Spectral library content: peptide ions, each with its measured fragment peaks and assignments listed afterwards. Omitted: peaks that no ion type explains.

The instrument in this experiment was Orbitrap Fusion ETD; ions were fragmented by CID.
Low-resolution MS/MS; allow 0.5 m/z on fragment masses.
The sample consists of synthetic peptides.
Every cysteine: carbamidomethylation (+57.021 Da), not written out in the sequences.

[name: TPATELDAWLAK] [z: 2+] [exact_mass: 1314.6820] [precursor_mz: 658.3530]
#mz,I,ion
199.11,39,b2+
218.14,54,y2+
252.12,66,b3-H2O+
270.18,128,b3+
331.24,92,y3+
353.13,83,b4-H2O+
371.21,130,b4+
482.20,88,b5-H2O+
483.34,36,b5-H2O+ isotope
500.27,138,b5+
517.30,153,y4+
518.42,31,y4+ isotope
550.44,150,y10-H2O++
588.36,221,y5+
589.33,47,y5+ isotope
598.86,204,y11-H2O++
607.88,509,y11++
613.33,80,b6+
649.53,999,prec-H2O++
703.42,355,y6+
704.43,70,y6+ isotope
710.40,30,b7-H2O+
728.33,135,b7+
781.38,34,b8-H2O+
816.46,424,y7+
817.43,85,y7+ isotope
927.54,45,y8-H2O+
928.60,27,y8-H2O+ isotope
945.53,471,y8+
946.50,131,y8+ isotope
967.46,70,b9-H2O+
968.57,29,b9-H2O+ isotope
985.52,87,b9+
1028.60,32,y9-H2O+
1046.51,448,y9+
1047.50,98,y9+ isotope
1080.51,64,b10-H2O+
1098.56,88,b10+
1117.60,323,y10+
1118.53,71,y10+ isotope
1151.57,37,b11-H2O+
1169.60,53,b11+
Match confidence: 0.99

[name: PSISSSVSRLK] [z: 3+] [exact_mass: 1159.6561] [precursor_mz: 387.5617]
#mz,I,ion
147.15,71,y1+
157.10,130,a2+
185.13,173,b2+
260.20,76,y2+
301.84,164,y5++
345.42,109,y6++
381.55,551,prec-H2O+++
416.36,63,y3+
432.45,450,y8++
451.43,156,b9++
488.72,786,y9++
503.33,571,y4+
504.31,176,y4+ isotope
523.38,249,y10-H2O++
532.24,999,y10++
541.30,159,b6-H2O+
542.23,42,b6-H2O+ isotope
559.30,102,b6+
602.44,117,y5+
603.47,41,y5+ isotope
689.48,39,y6+
863.46,43,y8+
Match confidence: 0.99